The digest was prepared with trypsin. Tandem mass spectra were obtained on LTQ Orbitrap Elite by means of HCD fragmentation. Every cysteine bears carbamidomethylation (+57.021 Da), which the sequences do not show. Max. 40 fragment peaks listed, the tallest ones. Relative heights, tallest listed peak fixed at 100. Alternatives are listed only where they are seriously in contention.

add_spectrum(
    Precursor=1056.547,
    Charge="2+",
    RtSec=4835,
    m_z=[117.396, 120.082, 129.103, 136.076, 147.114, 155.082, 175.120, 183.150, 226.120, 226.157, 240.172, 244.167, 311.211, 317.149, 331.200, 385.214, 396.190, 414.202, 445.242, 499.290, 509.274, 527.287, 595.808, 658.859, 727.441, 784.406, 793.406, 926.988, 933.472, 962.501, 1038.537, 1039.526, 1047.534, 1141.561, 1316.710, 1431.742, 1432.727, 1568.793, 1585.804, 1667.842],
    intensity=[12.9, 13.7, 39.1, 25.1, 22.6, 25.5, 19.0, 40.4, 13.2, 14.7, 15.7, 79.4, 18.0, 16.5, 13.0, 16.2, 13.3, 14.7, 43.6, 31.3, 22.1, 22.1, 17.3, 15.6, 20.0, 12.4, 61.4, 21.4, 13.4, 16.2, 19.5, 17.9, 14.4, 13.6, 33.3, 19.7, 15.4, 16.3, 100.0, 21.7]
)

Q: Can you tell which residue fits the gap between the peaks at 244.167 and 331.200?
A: With a residue mass of 87.032, serine (S) matches the gap of 87.033.

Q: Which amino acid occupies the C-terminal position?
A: Residue: lysine (K).

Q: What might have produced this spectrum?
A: TSAGPIPGN(deam)NLRPYLDNSPK
Confidence: 98%

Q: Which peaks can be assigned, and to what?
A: 129.10 y1-H2O, 136.08 immonium Y, 147.11 y1, 155.08 internal GP, 226.12 internal AGP, 226.16 y2-H2O, 244.17 y2, 317.15 b4, 331.20 y3, 396.19 b5-H2O, 414.20 b5, 445.24 y4, 499.29 a6, 509.27 b6-H2O, 527.29 b6, 658.86 y11^2+, 784.41 y14-H2O^2+, 793.41 y14^2+, 926.99 y17^2+, 933.47 y8, 962.50 y18^2+, 1047.53 precursor-H2O^2+, 1316.71 y11, 1431.74 y12, 1568.79 y14-NH3, 1585.80 y14, 1667.84 b16

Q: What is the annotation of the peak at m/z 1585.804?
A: m/z 1585.804 corresponds to y14, i.e. the last 14 residues (PGNNLRPYLDNSPK), charge 1+.

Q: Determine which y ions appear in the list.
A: y1, y2, y3, y4, y8, y11, y12, y14, y17 and y18.

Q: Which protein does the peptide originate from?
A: D-arabinono-1,4-lactone oxidase (ALO1, O93852), residues 407 to 426.